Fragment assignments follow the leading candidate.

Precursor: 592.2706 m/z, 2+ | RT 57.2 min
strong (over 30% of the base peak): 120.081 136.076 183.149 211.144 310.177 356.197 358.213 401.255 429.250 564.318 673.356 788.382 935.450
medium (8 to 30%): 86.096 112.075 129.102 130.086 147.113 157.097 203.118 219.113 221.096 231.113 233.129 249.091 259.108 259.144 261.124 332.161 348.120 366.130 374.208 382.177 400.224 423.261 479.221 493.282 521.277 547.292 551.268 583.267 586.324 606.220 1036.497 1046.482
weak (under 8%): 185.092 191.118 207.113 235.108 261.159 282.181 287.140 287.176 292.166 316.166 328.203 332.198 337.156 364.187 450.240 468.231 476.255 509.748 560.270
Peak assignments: 86.096 imm L/I, 120.081 imm F, 129.102 y1-H2O+, 130.086 y1-NH3+, 136.076 imm Y, 147.113 y1+, 185.092 b2-CH4SO+, 221.096 a2+, 249.091 b2+, 292.166 y2-H2O+, 310.177 y2+, 332.161 b3-CH4SO+, 348.120 internal DSY-H2O, 364.187 internal SYL, 366.130 internal DSY, 423.261 y3+, 468.231 y7++, 509.748 y8-H2O++, 560.270 prec-CH4SO++, 583.267 prec-H2O++, 586.324 y4+, 673.356 y5+, 788.382 y6+, 935.450 y7+, 1036.497 y8+
Likeliest peptide: M[Oxidation]TFDSYLYK
Probability correct: 99%
Other possibilities: none close
Modifications: oxidation on M1 | Elemental formula: C55H78N10O17S | Calculated monoisotopic mass: 1182.5267 Da | Precursor error: -0.1 ppm | Share of listed intensity explained: 42% | Bond coverage: 8 of 8 | Observed mass: 1182.527 Da | Order not shown by the fragments: none

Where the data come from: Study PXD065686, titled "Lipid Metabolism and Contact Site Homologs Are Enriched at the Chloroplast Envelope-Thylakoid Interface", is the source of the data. Sampled organism(s): Lathyrus oleraceus. Sample details: material: chloroplast membrane fraction; extract: sucrose gradient membrane fraction, in-gel tryptic digest. Protease for the digest: trypsin. The measurements were made on Orbitrap Eclipse.